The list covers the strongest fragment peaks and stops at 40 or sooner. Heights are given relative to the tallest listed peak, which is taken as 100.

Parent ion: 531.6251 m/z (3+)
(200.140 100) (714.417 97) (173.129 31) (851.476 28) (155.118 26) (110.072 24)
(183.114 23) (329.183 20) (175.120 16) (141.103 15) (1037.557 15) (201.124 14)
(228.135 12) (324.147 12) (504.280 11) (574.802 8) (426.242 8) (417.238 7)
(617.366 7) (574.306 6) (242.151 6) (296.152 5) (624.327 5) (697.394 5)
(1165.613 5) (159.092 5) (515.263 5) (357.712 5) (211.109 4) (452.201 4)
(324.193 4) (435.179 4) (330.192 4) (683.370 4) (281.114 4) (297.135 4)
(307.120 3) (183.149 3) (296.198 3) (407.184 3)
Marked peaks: [(175.120, "y1"), (504.280, "y4"), (617.366, "y5"), (714.417, "y6"), (357.712, "y6++"), (851.476, "y7"), (426.242, "y7++"), (1037.557, "y8"), (1165.613, "y9"), (683.370, "y11++"), (228.135, "b2"), (697.394, "y6-NH3"), (574.306, "y9-H2O++"), (574.802, "y9-NH3++"), (211.109, "b2-NH3"), (200.140, "a2"), (173.129, "internal-IS-CO"), (183.114, "internal-IS-H2O"), (201.124, "internal-IS"), (242.151, "internal-IQ"), (296.152, "internal-WH-CO"), (324.147, "internal-WH"), (329.183, "internal-SIQ"), (515.263, "internal-SIQW"), (110.072, "imm H"), (159.092, "imm W")]
Putative peptide: NISIQWHPLSLER
ID confidence: high, 99%
Alternatives: -
PTMs: none | Monoisotopic mass: 1591.8471 Da | Precursor mass error: +4.0 ppm | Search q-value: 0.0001 | Species: Kuenenia stuttgartiensis | Order not fixed by the main ion series: N1-I2, S3-I4, S10-E12

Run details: The study's record names Candidatus Kuenenia stuttgartensis and Candidatus Brocadia sapporoensis. Sample details: material: enrichment culture biomass. Digestion: trypsin. Mass spectrometer Q Exactive, fragmentation HCD.